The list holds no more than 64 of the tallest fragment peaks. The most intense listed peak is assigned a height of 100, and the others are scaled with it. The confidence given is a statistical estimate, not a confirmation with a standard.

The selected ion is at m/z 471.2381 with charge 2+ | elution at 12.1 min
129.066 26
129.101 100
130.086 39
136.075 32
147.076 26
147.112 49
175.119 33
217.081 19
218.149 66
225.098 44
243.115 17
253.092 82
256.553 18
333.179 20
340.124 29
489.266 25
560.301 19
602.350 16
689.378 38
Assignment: DHSIGVDAK (0.99)
Error: +0.3 ppm | Share of listed intensity explained: 73% | Cleavages seen: 6 of 8 | From protein: Eukaryotic translation initiation factor 2-alpha kinase gcn-2 (gcn-2, D0Z5N4) | Species: Caenorhabditis elegans
Matched peaks: y1-H2O 129.101, y1-NH3 130.086, y1 147.112, y2 218.149, a2 225.098, b2 253.092, y3 333.179, b3 340.124, y5 489.266, y6 602.350, y7 689.378

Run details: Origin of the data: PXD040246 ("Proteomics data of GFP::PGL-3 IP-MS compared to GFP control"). Species: Caenorhabditis elegans. Embryo extracts incubated with GFP-Trap beads, washed, boiled in SDS buffer, SDS-PAGE and in-gel digestion; nanoLC (C18, 73-min gradient) on Orbitrap Exploris 480 with FAIMS Pro (CV -45/-65), DDA, label-free quantification. Sample conditions: material: embryos; treatment: heat stress (26 °C); extract: GFP-Trap immunoprecipitation. Proteolysis: trypsin. Spectra were acquired by HCD fragmentation; the instrument was Orbitrap Exploris 480.